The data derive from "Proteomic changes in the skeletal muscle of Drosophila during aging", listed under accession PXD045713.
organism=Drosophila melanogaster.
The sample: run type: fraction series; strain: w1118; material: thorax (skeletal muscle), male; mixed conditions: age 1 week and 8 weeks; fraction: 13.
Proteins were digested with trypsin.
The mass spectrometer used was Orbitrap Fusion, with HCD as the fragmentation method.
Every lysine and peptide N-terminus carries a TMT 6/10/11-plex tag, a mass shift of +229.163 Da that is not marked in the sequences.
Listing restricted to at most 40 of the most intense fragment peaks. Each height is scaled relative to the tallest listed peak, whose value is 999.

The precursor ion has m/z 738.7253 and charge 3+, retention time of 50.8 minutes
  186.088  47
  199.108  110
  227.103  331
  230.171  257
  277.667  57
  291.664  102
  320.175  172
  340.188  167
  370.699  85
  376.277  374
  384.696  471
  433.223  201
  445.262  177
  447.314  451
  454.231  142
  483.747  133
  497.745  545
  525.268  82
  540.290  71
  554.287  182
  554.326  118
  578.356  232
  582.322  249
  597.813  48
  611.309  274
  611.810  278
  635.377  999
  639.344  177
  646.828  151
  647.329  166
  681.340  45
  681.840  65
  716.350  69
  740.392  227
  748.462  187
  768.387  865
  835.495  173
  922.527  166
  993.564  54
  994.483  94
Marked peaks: 376.28 y1 +K | 447.31 y2 +A | 578.36 y3 +M | 635.38 y4 +G | 748.46 y5 +I | 835.50 y6 +S | 922.53 y7 +S | 993.56 y8 +A | 445.26 b2 +TN | 582.32 b3 +H | 291.66 b3++ | 639.34 b4 +G | 320.18 b4++ | 768.39 b5 +E | 384.70 b5++ | 433.22 b6++ +P | 994.48 b7 +E | 497.75 b7++ | 554.29 b8++ +L | 611.31 b9++ +N | 646.83 b10++ +A | 681.34 b11-H2O++ | 554.33 a3 | 740.39 a5 | 186.09 internal NA | 199.11 internal EP-CO | 227.10 internal EP | 340.19 internal PEL | 454.23 internal PELN | 525.27 internal PELNA | 230.17 intact tag | 611.81 b9++ 13C | 647.33 b10++ 13C | 681.84 b11-H2O++ 13C
Peptide call: TNHGEPELNASSIGMAK
Confidence: 99%
Chemical formula: C88[13C]8H158N24[15N]2O31S | Theoretical neutral mass: 2213.1516 Da | Backbone bonds with an ion: 15 of 16 | Stretches of unproven order: T1-N2